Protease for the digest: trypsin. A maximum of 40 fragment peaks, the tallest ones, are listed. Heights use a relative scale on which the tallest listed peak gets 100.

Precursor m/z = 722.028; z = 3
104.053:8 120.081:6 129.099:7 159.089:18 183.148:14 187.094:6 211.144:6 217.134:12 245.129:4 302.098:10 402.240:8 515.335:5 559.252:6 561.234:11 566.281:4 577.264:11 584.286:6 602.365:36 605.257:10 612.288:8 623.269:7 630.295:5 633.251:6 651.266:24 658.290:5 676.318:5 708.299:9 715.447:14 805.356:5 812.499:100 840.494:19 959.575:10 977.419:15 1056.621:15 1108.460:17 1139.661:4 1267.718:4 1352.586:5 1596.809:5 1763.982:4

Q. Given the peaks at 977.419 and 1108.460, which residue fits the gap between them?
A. Peak-to-peak difference 131.041; matches methionine (M), residue mass 131.040.

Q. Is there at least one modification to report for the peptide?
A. Yep: deamidation on N7.

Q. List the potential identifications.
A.
1. DADVFKN(+0.98)GEMPFPISLAVGR: 90%

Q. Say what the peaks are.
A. 812.499 is y8 | 602.365 is y6 | 1108.460 is b10 | 977.419 is b9 | 1056.621 is y10 | 715.447 is y7 | 183.148 is int PI-CO | 217.134 is int PF-CO | 302.098 is b3 | 959.575 is y9 | 104.053 is imm(M) | 402.240 is y4 | 211.144 is int PI | 120.081 is imm(F) | 515.335 is y5 | 1352.586 is b12 | 245.129 is int PF